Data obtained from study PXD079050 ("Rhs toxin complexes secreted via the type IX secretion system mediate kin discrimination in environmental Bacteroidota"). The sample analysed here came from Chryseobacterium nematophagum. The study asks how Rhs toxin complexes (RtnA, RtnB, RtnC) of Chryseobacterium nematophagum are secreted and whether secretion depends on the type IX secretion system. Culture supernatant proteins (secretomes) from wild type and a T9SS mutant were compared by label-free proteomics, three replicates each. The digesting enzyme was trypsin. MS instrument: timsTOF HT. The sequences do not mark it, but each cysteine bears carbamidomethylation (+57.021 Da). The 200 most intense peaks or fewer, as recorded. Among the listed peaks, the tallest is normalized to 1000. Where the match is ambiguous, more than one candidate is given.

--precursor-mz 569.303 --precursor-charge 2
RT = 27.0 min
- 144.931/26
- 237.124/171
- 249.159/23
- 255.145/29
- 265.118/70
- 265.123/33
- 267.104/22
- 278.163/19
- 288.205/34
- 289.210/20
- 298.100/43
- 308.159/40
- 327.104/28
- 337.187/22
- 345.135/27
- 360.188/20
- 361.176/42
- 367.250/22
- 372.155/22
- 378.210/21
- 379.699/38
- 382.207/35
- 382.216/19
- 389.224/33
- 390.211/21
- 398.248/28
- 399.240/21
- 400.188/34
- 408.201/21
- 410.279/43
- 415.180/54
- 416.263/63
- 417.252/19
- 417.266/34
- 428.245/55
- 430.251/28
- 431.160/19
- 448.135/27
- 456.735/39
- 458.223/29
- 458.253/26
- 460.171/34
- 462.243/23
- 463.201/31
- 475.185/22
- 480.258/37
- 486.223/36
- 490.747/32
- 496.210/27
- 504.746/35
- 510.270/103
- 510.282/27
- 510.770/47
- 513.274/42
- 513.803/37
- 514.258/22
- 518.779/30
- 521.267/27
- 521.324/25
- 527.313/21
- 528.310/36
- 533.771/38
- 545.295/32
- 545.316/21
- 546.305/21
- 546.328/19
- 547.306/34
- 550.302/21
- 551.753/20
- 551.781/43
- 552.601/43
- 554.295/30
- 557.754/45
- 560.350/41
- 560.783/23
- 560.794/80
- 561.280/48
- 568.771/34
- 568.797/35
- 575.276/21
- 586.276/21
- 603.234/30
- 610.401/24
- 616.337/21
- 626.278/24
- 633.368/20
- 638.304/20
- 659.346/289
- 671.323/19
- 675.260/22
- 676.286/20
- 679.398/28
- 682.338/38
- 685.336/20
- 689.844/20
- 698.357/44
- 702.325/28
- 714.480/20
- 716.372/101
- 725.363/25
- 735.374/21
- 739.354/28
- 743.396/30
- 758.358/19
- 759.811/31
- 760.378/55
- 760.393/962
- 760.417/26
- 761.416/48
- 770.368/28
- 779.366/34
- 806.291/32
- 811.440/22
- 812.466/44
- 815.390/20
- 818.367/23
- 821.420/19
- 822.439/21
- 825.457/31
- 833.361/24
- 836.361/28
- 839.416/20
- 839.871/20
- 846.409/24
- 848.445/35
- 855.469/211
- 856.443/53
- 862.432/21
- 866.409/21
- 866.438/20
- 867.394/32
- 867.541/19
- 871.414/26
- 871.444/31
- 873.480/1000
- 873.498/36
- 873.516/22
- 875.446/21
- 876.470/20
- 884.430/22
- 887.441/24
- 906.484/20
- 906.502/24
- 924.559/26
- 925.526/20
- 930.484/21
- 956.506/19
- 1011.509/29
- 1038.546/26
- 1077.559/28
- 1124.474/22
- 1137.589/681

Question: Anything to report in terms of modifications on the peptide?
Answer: No, none to report.

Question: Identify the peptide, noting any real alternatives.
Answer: TYLTNEQIR - firm

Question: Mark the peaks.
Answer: 237.124 a2, 265.118 b2, 288.205 y2, 360.188 b3-H2O, 378.210 b3, 398.248 y3-H2O, 399.240 y3-NH3, 416.263 y3, 417.266 y3 isotope, 428.245 y7-H2O 2+, 458.223 int LTNE, 510.270 y8-NH3 2+, 510.770 y8-NH3 2+ isotope, 518.779 y8 2+, 545.295 y4, 560.783 parent-NH3 2+, 575.276 b5-H2O, 659.346 y5, 760.393 y6, 833.361 b7-NH3, 855.469 y7-H2O, 856.443 y7-NH3, 873.480 y7, 1137.589 parent

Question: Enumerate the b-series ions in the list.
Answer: b2 and b3.

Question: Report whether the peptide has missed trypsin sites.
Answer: No, none.

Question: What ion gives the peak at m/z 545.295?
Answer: The m/z 545.295 peak is y4, meaning the last 4 residues (EQIR), charge 1+.

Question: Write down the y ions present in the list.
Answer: y2, y3, y4, y5, y6, y7 and y8.